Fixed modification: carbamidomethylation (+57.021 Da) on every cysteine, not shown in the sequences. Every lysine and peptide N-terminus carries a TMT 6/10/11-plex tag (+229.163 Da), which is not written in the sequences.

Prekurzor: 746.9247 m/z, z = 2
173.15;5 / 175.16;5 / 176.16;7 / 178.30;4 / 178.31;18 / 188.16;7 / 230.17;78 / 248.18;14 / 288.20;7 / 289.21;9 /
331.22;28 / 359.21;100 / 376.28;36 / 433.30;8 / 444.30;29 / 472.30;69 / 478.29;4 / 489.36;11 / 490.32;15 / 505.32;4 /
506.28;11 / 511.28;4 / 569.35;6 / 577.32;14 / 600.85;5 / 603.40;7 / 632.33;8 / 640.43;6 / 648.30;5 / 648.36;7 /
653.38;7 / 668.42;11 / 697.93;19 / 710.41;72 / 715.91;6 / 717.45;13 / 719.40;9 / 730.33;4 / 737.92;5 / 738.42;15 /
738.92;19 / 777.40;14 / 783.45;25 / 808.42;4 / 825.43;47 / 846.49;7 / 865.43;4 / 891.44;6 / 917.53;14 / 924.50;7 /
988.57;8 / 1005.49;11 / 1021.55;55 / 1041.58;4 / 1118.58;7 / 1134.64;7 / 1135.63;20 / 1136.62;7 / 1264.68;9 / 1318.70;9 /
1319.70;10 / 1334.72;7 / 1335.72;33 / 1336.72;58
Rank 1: EIPVN(deam)GYGGK (very strong)
Modified residues: deamidation on N5
Error: +0.6 ppm
Fragment ions: 359.21: b1, 230.17: whole tag, 710.41: y5, 472.30: b2, 1021.55: y8, 825.43: y6, 376.28: y1, 444.30: a2, 331.22: a1, 783.45: b5, 738.92: parent-NH3^2 isotope, 490.32: y3, 738.42: parent-NH3^2, 668.42: b4, 433.30: y2, 1134.64: y9, 924.50: y7, 653.38: y4, 640.43: a4, 569.35: b3, 737.92: parent-H2O^2, 511.28: y8^2

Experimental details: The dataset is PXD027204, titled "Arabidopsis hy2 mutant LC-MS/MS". Sample organism: Arabidopsis thaliana. Recorded for this sample: strain: Col-4; material: seedlings; genotype: wild type; medium: half-strength Murashige and Skoog, 1% sucrose, agar; fraction: 5. Peptides were generated by digestion with trypsin. Acquisition: HCD on Orbitrap Fusion Lumos.